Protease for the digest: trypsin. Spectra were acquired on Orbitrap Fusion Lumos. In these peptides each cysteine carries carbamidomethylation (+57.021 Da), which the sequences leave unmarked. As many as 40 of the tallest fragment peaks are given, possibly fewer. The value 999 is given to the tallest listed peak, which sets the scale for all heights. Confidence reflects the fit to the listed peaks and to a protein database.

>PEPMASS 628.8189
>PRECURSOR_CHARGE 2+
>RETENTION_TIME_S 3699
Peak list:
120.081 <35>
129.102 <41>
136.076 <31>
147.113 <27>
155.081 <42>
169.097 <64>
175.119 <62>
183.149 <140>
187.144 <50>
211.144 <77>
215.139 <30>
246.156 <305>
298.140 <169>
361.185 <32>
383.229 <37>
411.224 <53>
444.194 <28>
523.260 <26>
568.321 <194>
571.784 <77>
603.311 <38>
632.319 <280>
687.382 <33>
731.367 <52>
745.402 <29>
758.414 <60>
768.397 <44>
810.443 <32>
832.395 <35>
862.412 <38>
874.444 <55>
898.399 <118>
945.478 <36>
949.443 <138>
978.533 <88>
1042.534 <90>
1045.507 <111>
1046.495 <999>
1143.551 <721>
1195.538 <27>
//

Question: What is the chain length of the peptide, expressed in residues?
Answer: A total of 11 residues.

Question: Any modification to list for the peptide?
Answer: Modified: yes (deamidation on N9).

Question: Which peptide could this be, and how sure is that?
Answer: LPPSMQLEN(+0.98)AR
Confidence: confident
Runners-up: none found

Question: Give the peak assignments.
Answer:
175.119 → y1
183.149 → a2
211.144 → b2
246.156 → y2
361.185 → y3
444.194 → int. PSMQ
603.311 → y5
731.367 → y6
862.412 → y7
949.443 → y8
1046.495 → y9
1143.551 → y10

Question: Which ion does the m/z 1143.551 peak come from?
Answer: What appears at m/z 1143.551 is y10, namely the last 10 residues (PPSMQLENAR), charge 1+.

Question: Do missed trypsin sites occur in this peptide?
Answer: Zero missed sites.

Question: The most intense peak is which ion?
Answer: m/z 1046.495 is identified as y9, representing the last 9 residues (PSMQLENAR), charge 1+.